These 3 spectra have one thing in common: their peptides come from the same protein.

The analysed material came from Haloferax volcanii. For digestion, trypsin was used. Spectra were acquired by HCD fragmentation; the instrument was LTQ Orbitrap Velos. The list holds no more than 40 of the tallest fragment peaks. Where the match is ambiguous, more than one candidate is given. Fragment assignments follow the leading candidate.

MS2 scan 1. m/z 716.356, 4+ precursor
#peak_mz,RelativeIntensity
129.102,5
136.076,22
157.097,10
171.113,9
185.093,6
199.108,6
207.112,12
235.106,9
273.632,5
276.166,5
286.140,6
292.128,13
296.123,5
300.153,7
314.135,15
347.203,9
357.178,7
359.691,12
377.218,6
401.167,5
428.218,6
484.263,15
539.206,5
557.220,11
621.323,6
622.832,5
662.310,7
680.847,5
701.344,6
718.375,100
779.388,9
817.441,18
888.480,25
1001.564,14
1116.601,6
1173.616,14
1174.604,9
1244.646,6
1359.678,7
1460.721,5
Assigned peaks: 129.102 [internal GV-CO], 136.076 [imm Y], 157.097 [internal GV], 171.113 [internal GL], 185.093 [internal SP], 199.108 [internal PT], 207.112 [a2], 235.106 [b2], 276.166 [y2], 286.140 [internal SPT], 292.128 [b3], 296.123 [internal PTD-H2O], 300.153 [internal GEL], 314.135 [internal PTD], 347.203 [y3], 357.178 [internal AGDL], 359.691 [y6++], 401.167 [internal SPTD], 484.263 [y4], 557.220 [internal PTDAGD], 621.323 [y5], 622.832 [y12++], 662.310 [b7], 701.344 [y6-NH3], 718.375 [y6], 779.388 [y15++], 817.441 [y7], 888.480 [y8], 1001.564 [y9], 1116.601 [y10], 1173.616 [y11], 1244.646 [y12], 1359.678 [y13], 1460.721 [y14]
Candidates, best first:
1. YAGLAGELESAGVSPTDAGDLAVPHHATR, very strong

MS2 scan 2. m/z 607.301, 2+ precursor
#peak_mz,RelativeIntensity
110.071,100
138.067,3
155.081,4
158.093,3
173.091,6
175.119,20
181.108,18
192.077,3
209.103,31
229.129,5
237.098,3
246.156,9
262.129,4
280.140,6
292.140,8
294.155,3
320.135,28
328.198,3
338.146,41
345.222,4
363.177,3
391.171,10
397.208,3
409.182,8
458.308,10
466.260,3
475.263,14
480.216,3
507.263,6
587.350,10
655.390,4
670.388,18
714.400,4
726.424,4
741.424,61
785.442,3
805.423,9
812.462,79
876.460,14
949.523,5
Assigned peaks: 110.071 [imm H], 158.093 [y1-NH3], 173.091 [a2], 175.119 [y1], 181.108 [internal AH-CO], 209.103 [internal AH], 229.129 [y2-NH3], 246.156 [y2], 280.140 [internal AHA], 320.135 [b3-H2O], 328.198 [y3-NH3], 338.146 [b3], 345.222 [y3], 391.171 [b4-H2O], 409.182 [b4], 458.308 [y4], 475.263 [y9-CH4SO++], 480.216 [b5], 507.263 [y9++], 587.350 [y5], 670.388 [y6-CH4SO], 741.424 [y7-CH4SO], 805.423 [y7], 812.462 [y8-CH4SO], 876.460 [y8], 949.523 [y9-CH4SO]
Candidates, best first:
1. EAHAAM(+15.99)ELVAR, very strong

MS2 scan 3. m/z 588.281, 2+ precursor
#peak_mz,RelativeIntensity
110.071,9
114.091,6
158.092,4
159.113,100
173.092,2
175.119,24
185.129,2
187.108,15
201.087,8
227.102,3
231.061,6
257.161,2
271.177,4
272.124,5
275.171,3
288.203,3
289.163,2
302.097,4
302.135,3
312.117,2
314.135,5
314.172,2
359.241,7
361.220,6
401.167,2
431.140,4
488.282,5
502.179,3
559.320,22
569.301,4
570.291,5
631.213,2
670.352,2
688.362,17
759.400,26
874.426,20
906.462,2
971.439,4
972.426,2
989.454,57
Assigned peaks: 158.092 [y1-NH3], 159.113 [a2], 173.092 [internal AE-CO], 175.119 [y1], 185.129 [internal AI], 187.108 [b2], 201.087 [internal AE], 231.061 [internal DD], 271.177 [y2-NH3], 272.124 [internal AEA], 288.203 [y2], 302.097 [internal DDA], 302.135 [b3], 314.172 [internal EAI], 359.241 [y3], 401.167 [internal VDDA], 431.140 [internal DDAE], 488.282 [y4], 559.320 [y5], 670.352 [y6-H2O], 688.362 [y6], 759.400 [y7], 874.426 [y8], 971.439 [y9-H2O], 972.426 [y9-NH3], 989.454 [y9]
Candidates, best first:
1. SVDDAEAEAIR, very strong

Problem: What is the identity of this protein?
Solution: Arginase (rocF, A0A558GEV3).

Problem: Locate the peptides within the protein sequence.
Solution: YAGLAGELESAGVSPTDAGDLAVPHHATR (31-59), SVDDAEAEAIR (177-187), EAHAAMELVAR (251-261).

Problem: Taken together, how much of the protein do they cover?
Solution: 17% coverage, from 51 of 300 residues.